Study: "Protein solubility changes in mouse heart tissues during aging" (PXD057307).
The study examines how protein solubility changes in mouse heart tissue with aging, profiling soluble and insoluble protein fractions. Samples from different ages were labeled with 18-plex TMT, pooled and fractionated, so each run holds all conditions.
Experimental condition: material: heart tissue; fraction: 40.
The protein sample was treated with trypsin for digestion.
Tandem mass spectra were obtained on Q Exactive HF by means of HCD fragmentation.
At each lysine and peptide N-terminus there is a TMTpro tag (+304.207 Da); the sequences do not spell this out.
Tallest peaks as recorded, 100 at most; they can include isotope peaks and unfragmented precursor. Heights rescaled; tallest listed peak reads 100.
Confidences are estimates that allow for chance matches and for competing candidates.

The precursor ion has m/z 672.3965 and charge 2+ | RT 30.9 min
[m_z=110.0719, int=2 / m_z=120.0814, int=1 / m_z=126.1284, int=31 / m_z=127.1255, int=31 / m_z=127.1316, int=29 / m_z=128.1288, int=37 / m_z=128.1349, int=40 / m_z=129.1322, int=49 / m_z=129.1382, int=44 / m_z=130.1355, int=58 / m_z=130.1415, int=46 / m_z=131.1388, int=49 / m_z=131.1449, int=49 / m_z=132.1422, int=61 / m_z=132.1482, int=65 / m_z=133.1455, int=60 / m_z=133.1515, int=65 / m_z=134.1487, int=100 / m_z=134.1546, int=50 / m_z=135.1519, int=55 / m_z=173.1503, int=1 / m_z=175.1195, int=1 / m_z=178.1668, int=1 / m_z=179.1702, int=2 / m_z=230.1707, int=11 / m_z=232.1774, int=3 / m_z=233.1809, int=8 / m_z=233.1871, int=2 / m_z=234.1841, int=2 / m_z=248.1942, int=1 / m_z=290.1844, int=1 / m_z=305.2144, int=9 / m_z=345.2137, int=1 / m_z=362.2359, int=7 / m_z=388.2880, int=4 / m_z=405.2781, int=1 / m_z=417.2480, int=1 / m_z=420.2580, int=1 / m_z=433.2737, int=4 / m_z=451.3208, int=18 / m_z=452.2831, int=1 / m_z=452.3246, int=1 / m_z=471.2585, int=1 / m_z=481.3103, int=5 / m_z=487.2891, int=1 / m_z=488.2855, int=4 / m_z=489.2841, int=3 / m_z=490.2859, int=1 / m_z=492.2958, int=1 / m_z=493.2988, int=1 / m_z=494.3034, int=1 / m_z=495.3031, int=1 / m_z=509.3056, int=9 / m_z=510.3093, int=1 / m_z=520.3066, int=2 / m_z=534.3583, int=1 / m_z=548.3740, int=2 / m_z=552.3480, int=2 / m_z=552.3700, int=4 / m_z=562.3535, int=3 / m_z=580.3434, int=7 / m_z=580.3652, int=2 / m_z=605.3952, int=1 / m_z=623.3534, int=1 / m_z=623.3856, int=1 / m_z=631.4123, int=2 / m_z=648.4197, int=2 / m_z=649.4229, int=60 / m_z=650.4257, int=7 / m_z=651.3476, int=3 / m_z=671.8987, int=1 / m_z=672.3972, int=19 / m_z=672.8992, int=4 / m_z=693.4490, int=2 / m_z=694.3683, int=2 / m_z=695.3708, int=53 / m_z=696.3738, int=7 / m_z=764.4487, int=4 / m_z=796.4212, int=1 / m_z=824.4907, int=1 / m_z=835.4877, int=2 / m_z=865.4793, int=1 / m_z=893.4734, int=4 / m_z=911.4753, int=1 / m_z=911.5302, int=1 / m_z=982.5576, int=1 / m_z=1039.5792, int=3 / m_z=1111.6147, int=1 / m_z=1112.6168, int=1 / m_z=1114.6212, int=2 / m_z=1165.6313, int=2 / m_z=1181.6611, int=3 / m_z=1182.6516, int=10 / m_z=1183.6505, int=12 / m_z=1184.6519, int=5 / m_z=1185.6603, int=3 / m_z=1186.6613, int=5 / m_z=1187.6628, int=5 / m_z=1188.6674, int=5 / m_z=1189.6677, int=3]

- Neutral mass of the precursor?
  Multiplying (m/z − 1.00728) by 2 gives a neutral mass of 1342.778 Da.

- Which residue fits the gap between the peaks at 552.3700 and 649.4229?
  Gap 97.0529: proline (P), residue mass 97.0528.

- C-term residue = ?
  K, lysine.

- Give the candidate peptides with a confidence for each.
  GFADPTK, probability 99%

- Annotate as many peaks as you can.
  134.15 [reporter ion]; 133.15 [reporter ion]; 132.15 [reporter ion]; 132.14 [reporter ion]; 649.42 [y3]; 133.15 [reporter ion]; 130.14 [reporter ion]; 135.15 [reporter ion]; 695.37 [b4]; 134.15 [reporter ion]; 129.13 [reporter ion]; 131.14 [reporter ion]; 131.14 [reporter ion]; 130.14 [reporter ion]; 129.14 [reporter ion]; 128.13 [reporter ion]; 128.13 [reporter ion]; 126.13 [reporter ion]; 127.13 [reporter ion]; 127.13 [reporter ion]; 672.40 [parent²⁺]; 451.32 [y1]; 509.31 [b2]; 305.21 [whole tag]; 362.24 [b1]; 696.37 [b4 13C]; 580.34 [b3]; 650.43 [y3 13C]; 481.31 [a2]; 672.90 [parent²⁺ 13C]; 552.37 [y2]; 893.47 [b6]; 764.45 [y4]; 631.41 [y3-H2O]; 835.49 [y5]; 552.35 [a3]; 865.48 [a6]; 452.32 [y1 13C]; 120.08 [F immonium]; 982.56 [y6]; 534.36 [y2-H2O]; 510.31 [b2 13C]

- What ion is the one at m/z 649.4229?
  m/z 649.4229, ion y3, the last 3 residues (PTK), charge 1+.

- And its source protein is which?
  Sorbin and SH3 domain containing 2 (Sorbs2, A0A5F8MPQ4), residues 215 to 221.

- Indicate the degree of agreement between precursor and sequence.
  Calc. m/z 672.3944, error +3.2 ppm.